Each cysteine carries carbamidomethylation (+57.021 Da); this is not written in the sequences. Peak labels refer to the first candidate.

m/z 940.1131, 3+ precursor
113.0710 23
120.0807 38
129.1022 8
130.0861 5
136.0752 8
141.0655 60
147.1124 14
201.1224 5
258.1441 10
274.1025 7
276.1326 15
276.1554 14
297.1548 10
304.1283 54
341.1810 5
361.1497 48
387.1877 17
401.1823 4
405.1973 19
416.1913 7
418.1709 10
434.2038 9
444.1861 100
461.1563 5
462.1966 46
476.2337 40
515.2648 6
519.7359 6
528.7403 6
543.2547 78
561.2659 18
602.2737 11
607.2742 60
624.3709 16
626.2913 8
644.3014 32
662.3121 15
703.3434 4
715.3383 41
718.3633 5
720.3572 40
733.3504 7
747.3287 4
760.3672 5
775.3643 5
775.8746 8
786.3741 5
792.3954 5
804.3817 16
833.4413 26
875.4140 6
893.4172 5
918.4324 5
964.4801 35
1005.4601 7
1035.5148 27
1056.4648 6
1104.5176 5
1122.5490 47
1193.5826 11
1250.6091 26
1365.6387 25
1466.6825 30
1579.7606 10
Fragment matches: 147.1124 -> y1 +K, 276.1554 -> y2 +E, 405.1973 -> y3 +E, 476.2337 -> y4 +A, 607.2742 -> y5 +M, 720.3572 -> y6 +I, 833.4413 -> y7 +L, 964.4801 -> y8 +M, 1035.5148 -> y9 +A, 1122.5490 -> y10 +S, 1193.5826 -> y11 +A, 1250.6091 -> y12 +G, 1365.6387 -> y13 +D, 1466.6825 -> y14 +T, 1579.7606 -> y15 +L, 141.0655 -> b1 +(+43.01)-P, 304.1283 -> b2 +Y, 361.1497 -> b3 +G, 462.1966 -> b4 +T, 561.2659 -> b5 +V, 662.3121 -> b6 +T, 733.3504 -> b7 +A, 804.3817 -> b8 +A, 918.4324 -> b9 +N, 1005.4601 -> b10 +S, 129.1022 -> y1-H2O, 130.0861 -> y1-NH3, 258.1441 -> y2-H2O, 387.1877 -> y3-H2O, 444.1861 -> b4-H2O, 543.2547 -> b5-H2O, 644.3014 -> b6-H2O, 715.3383 -> b7-H2O, 786.3741 -> b8-H2O, 113.0710 -> a1, 276.1326 -> a2, 434.2038 -> a4, 201.1224 -> internal TV, 274.1025 -> internal TDG, 120.0807 -> imm F, 136.0752 -> imm Y
Peptide: (+43.01)-PYGTVTAANSSFLTDGASAMLIMAEEK, secure, 99%
PTMs: carbamylation on the N-terminus
Elemental formula: C121H192N30O43S2
Theoretical neutral mass: 2817.3201 Da
Mass error: -0.9 ppm
Intensity explained: 88%

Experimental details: Sample source (organism): Homo sapiens. Recorded for this sample: material: cell line; strain: 59M. The sample was digested using trypsin. Fragmentation was carried out by HCD.